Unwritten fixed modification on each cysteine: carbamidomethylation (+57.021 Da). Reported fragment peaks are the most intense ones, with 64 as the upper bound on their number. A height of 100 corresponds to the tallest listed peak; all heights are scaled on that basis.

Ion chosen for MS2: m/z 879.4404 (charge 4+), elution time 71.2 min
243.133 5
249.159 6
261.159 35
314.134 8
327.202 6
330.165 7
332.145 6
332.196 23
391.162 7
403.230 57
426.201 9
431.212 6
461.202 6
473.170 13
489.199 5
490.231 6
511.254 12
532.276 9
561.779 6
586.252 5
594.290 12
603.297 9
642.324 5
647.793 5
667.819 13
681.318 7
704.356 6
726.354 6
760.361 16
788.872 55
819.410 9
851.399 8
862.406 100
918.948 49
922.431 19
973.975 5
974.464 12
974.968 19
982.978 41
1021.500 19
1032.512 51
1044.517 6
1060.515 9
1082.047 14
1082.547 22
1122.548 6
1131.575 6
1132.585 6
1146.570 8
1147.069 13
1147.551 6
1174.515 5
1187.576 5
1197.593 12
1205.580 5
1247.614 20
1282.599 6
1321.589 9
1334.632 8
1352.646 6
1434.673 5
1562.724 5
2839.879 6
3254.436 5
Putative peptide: LFAAETAM[Oxidation]AVTTEVVQLFGGYGYIREYDVER
ID confidence: 0.99
PTMs: oxidation on M8 | Theoretical neutral mass: 3513.7126 Da | Bond coverage: 18 of 30 | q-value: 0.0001 | Source protein: Acyl-CoA dehydrogenase, C-terminal domain protein (bcd, C7G575) | Protein positions: 326-356 | Species: Roseburia intestinalis | Neutral mass: 3513.732 Da
Annotated peaks: 261.159 (b2); 314.134 (internal TTE-H2O); 327.202 (internal VVQ); 330.165 (internal TEV); 332.145 (internal TTE); 332.196 (b3); 391.162 (internal TAM[Oxidation]A); 403.230 (b4); 431.212 (internal VTTE); 532.276 (b5); 681.318 (y5); 704.356 (b7); 760.361 (y12++); 788.872 (y13++); 851.399 (b8); 862.406 (y14++); 918.948 (y15++); 922.431 (b9); 973.975 (y16-H2O++); 974.464 (y16-NH3++); 974.968 (y16-NH3++ isotope); 982.978 (y16++); 1021.500 (b10); 1032.512 (y17++); 1082.047 (y18++); 1082.547 (y18++ isotope); 1122.548 (b11); 1146.570 (y19++); 1147.069 (y19++ isotope); 1205.580 (b12-H2O); 1247.614 (y21++); 1282.599 (y10-NH3); 1334.632 (b13-H2O); 1352.646 (b13)

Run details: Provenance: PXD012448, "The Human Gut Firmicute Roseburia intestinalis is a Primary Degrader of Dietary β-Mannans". Species sampled: Roseburia intestinalis L1-82. Sample conditions: strain: L1-82; genome: PRJNA30005; medium: YCFA with 0.5% glucose; time: mid-exponential phase. The proteins were cleaved with trypsin. Precursors were fragmented using HCD; instrument: Q Exactive.